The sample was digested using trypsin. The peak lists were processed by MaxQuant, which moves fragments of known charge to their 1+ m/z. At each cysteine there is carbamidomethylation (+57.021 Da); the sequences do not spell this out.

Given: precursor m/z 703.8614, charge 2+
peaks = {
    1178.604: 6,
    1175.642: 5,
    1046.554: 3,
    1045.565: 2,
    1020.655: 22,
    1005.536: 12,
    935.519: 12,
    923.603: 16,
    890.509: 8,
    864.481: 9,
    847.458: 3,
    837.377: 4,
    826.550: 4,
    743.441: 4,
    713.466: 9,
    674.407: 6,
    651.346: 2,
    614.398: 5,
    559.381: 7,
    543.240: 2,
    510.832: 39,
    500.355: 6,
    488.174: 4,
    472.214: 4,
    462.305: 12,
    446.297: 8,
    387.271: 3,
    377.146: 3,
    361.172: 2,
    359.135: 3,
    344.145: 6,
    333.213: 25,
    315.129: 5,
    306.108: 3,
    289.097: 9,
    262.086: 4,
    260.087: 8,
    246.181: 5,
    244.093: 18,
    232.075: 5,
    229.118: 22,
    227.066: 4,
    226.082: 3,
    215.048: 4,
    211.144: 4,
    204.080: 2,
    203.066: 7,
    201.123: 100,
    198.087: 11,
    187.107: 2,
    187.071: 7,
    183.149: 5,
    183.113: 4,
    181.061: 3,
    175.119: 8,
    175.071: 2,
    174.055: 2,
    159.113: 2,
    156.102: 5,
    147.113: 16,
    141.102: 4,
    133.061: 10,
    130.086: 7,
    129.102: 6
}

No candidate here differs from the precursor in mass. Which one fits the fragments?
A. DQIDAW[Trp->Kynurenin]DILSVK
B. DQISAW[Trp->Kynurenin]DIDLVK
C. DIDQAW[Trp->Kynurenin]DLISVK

Which one? C, DIDQAW[Trp->Kynurenin]DLISVK.

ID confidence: highly likely
Peak assignments:
y1: 147.113
y2: 246.181
y3: 333.213
y4: 446.297
y5: 559.381
y6: 674.407
y7: 864.481
y8: 935.519
y10: 1178.604
b2: 229.118
b3: 344.145
b5: 543.240
y1-H2O: 129.102
y1-NH3: 130.086
y7-NH3: 847.458
y9-H2O: 1045.565
y9-NH3: 1046.554
a2: 201.123
internal SV-CO: 159.113
internal SV: 187.107
internal DQ: 244.093
internal W[Trp->Kynurenin]D: 306.108
internal DQA: 315.129
internal AW[Trp->Kynurenin]D: 377.146